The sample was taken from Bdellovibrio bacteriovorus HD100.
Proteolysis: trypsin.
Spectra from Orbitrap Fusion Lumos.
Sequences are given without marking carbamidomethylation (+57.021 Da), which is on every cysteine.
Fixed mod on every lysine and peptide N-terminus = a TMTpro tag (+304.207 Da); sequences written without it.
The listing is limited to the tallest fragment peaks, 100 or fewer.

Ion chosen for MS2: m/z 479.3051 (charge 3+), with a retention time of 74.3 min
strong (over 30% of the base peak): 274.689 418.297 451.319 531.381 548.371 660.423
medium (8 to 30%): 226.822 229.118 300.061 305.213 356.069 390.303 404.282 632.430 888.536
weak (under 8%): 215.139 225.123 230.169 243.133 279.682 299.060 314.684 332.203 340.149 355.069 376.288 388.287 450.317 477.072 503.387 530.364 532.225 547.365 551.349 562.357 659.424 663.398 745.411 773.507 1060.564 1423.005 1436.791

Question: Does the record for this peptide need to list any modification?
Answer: No reportable modification.

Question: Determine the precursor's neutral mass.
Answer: From (m/z − 1.00728) × 3 we get 1434.893 Da.

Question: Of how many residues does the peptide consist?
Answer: 7 residues.

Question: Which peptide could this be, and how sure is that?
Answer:
* ILEIDPK, probability 0.99

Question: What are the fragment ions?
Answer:
int LE-CO	215.139
int LE-H2O	225.123
int ID	229.118
int LE	243.133
y(2) 2+	274.689
intact tag	305.213
y(3) 2+	332.203
a(1)	390.303
b(1)	418.297
y(1)	451.319
a(2)	503.387
y(2)-H2O	530.364
b(2)	531.381
y(2)	548.371
a(3)	632.430
b(3)	660.423
y(3)	663.398
b(4)	773.507
b(5)	888.536

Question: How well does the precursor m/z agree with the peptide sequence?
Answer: m/z calculated: 479.3054. Resulting error: -0.6 ppm.

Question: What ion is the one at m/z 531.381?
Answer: m/z 531.381: b(2), the first 2 residues (IL), charge 1+.

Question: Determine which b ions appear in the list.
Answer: b1, b2, b3, b4 and b5.